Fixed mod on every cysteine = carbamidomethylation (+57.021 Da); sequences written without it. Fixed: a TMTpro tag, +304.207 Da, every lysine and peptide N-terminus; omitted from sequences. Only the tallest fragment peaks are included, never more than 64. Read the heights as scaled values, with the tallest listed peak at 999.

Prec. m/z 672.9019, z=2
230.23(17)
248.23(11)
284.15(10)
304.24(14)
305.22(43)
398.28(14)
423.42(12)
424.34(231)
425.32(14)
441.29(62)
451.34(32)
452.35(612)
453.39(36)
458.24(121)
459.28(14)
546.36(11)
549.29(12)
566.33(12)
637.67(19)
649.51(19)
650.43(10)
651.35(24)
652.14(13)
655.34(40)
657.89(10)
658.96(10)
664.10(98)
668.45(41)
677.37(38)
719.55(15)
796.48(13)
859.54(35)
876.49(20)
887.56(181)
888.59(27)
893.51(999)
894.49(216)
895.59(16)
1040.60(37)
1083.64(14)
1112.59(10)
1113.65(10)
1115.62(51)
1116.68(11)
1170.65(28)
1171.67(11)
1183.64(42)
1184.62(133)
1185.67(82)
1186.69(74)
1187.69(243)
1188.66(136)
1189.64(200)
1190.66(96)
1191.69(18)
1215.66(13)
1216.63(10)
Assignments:
458.24  y4
668.45  y6 +PI
893.51  y8 +PQ
452.35  b1 +F
677.37  b3 +PQ
887.56  b5 +PI
1083.64  b7 +PV
1170.65  b8 +S
441.29  y4-NH3
651.35  y6-NH3
424.34  a1
859.54  a5
664.10  parent-H2O 2+
453.39  b1 isotope
459.28  y4 isotope
888.59  b5 isotope
894.49  y8 isotope
1171.67  b8 isotope
Leading candidate: FPQPIPVSR
Estimated confidence: 0.99
Precursor mass error: +0.5 ppm
Intensity explained: 64%
Bonds covered: 5 of 8
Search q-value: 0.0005
From protein: Mediator of RNA polymerase II transcription subunit 1 (MED1, Q15648)
Protein positions: 307-315
Precursor neutral mass: 1343.789 Da

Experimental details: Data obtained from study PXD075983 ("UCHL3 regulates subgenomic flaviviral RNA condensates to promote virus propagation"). The sample under study is from Homo sapiens. Experimental condition: strain: HEK293; material: streptavidin pulldown of cell lysate; extract: biotinylated proteins (BASU proximity labelling, streptavidin enrichment); mixed conditions: ZIKV sfRNA-BoxB or control RNA motif, Zika virus or mock infection. Proteins were subjected to digestion with trypsin. Acquisition details: instrument Q Exactive HF, fragmentation CID. Fragments were measured at unit resolution, so match them within 0.5 m/z.